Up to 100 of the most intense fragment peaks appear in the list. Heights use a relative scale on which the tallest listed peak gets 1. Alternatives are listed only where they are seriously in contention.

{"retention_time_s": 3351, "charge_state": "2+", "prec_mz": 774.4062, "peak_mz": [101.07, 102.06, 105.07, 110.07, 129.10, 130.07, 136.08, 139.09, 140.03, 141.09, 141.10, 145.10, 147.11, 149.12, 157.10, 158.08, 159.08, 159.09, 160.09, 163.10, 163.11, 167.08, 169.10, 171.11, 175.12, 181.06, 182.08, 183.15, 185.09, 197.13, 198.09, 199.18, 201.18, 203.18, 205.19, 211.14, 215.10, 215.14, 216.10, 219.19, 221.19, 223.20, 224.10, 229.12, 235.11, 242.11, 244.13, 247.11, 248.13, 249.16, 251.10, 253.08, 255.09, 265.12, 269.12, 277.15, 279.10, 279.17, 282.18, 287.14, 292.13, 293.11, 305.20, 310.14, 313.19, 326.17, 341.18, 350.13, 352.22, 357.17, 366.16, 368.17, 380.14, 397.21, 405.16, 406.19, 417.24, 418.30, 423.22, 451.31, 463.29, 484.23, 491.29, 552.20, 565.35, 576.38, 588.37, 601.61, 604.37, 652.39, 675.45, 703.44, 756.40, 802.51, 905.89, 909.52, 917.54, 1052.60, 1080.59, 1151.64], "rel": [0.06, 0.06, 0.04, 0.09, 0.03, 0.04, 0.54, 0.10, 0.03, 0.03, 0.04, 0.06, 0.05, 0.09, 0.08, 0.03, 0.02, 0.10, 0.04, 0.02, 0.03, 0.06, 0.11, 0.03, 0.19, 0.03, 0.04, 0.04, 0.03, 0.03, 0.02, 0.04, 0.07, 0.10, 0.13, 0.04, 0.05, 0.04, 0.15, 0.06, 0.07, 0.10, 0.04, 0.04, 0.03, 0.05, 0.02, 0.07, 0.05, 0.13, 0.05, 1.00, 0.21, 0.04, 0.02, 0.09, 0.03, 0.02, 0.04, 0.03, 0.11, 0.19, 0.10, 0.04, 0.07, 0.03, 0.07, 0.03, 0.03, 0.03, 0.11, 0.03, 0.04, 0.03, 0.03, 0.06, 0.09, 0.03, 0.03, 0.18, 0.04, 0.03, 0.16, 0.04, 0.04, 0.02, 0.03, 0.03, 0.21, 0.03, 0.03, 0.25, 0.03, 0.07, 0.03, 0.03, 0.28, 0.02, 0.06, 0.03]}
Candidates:
* [+304.2054]-WLVVDYASQY (almost certain)
Mods: an iTRAQ 8-plex tag on the N-terminus; Bonds covered: 9 of 9; Measured neutral mass: 1546.798 Da; Stretches of unproven order: none
Ion assignments: 101.07 [Imm-Q] | 136.08 [Imm-Y] | 159.09 [Imm-W] | 182.08 [y1] | 269.12 [ASQ-H2O internal] | 287.14 [ASQ internal] | 292.13 [y2-H2O] | 293.11 [y2-NH3] | 310.14 [y2] | 350.13 [DYA internal] | 380.14 [y3-NH3] | 463.29 [a1] | 491.29 [b1] | 576.38 [a2] | 604.37 [b2] | 675.45 [a3] | 703.44 [b3] | 802.51 [b4] | 917.54 [b5] | 1052.60 [a6] | 1080.59 [b6] | 1151.64 [b7]

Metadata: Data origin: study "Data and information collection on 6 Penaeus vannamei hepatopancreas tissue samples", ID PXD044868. Sample organism: Penaeus vannamei. Sample conditions: material: hepatopancreas; treatment: white spot syndrome virus infection; time: 12 h post infection. Cleavage enzyme: trypsin. Instrument = Q Exactive HF.